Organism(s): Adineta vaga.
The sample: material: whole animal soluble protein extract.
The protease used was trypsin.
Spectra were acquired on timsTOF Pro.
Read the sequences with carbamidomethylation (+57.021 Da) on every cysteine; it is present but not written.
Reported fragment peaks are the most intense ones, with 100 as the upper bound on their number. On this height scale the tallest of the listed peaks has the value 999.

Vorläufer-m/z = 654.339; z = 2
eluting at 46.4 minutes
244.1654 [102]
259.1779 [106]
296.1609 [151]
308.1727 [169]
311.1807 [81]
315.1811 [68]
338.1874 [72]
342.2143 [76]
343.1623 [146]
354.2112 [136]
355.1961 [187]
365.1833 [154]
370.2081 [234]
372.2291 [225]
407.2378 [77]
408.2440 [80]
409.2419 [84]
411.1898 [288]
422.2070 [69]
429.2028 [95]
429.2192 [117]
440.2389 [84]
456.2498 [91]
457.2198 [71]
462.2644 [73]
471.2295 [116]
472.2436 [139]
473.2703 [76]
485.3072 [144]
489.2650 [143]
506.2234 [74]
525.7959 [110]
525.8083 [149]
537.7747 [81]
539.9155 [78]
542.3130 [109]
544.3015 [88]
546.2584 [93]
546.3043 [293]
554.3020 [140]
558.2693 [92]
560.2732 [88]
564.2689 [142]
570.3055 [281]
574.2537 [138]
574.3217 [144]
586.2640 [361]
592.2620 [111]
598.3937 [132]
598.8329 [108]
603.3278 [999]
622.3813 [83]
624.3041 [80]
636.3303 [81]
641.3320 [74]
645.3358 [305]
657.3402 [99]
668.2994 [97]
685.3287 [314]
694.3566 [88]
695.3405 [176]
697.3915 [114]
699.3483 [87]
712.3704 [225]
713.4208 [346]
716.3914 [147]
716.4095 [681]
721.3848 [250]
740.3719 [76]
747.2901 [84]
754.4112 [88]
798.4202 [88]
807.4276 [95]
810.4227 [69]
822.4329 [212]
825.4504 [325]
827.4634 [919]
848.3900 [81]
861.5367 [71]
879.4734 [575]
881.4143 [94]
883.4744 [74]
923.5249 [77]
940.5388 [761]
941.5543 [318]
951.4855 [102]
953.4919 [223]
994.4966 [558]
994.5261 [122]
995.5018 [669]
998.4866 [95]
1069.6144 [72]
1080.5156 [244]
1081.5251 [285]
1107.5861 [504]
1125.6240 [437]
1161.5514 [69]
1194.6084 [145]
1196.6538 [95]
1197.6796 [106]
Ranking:
* EALDYLGHVYK 99%
Mods: none | Formula: C61H90N14O18 | Calculated monoisotopic mass: 1306.6558 Da | Matched intensity: 35% | Bond coverage: 9 of 10 | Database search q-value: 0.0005
Fragment annotation:
- 409.2419: y3 +VYK
- 546.3043: y4 +H
- 603.3278: y5 +G
- 716.4095: y6 +L
- 879.4734: y7 +Y
- 440.2389: y7^2
- 994.4966: y8 +D
- 1107.5861: y9 +L
- 554.3020: y9^2
- 429.2028: b4
- 592.2620: b5 +Y
- 998.4866: b9
- 1161.5514: b10 +Y
- 296.1609: b3-H2O
- 411.1898: b4-H2O
- 574.2537: b5-H2O
- 881.4143: b8-H2O
- 564.2689: a5
- 645.3358: prec-H2O^2
- 308.1727: internal LGH
- 407.2378: internal LGHV
- 457.2198: internal GHVY
- 995.5018: y8 isotope